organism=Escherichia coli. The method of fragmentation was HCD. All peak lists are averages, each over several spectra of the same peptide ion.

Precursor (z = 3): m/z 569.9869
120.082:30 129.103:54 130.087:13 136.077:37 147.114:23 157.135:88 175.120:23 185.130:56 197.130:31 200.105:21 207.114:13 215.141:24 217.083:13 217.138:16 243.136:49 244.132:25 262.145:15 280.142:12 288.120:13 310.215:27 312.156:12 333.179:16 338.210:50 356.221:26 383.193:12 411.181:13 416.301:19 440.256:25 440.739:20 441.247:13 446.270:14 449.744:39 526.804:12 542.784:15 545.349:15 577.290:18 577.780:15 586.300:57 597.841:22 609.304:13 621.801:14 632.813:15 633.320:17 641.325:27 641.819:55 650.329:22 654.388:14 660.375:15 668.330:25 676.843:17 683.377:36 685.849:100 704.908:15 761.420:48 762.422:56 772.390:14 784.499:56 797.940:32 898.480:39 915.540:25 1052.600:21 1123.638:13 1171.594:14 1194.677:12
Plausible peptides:
- LADTIAAHMPLKLADK, firm, 99%
Mods: none
Cleavages seen: 12 of 15
Species: Escherichia coli
Residues whose order the peaks leave open: P10-L13
Labelled peaks:
120.082 30 ?
129.103 54 y1-H2O
130.087 13 y1-NH3
136.077 37 ?
147.114 23 y1
157.135 88 a2
175.120 23 ?
185.130 56 b2
197.130 31 ?
200.105 21 ?
207.114 13 ?
215.141 24 ?
217.083 13 ?
217.138 16 ?
243.136 49 ?
244.132 25 y2-H2O
262.145 15 y2
280.142 12 int(AAH)
288.120 13 int(ADT)
310.215 27 ?
312.156 12 ?
333.179 16 y3
338.210 50 ?
356.221 26 ?
383.193 12 b4-H2O
411.181 13 int(AAHM)
416.301 19 ?
440.256 25 ?
440.739 20 ?
441.247 13 ?
446.270 14 ?
449.744 39 ?
526.804 12 y9++
542.784 15 ?
545.349 15 ?
577.290 18 ?
577.780 15 ?
586.300 57 ?
597.841 22 y11++
609.304 13 ?
621.801 14 ?
632.813 15 ?
633.320 17 ?
641.325 27 ?
641.819 55 ?
650.329 22 ?
654.388 14 y12++
660.375 15 ?
668.330 25 ?
676.843 17 ?
683.377 36 ?
685.849 100 ?
704.908 15 y13++
761.420 48 ?
762.422 56 y14++
772.390 14 ?
784.499 56 y7
797.940 32 y15++
898.480 39 ?
915.540 25 y8
1052.600 21 y9
1123.638 13 y10
1171.594 14 ?
1194.677 12 y11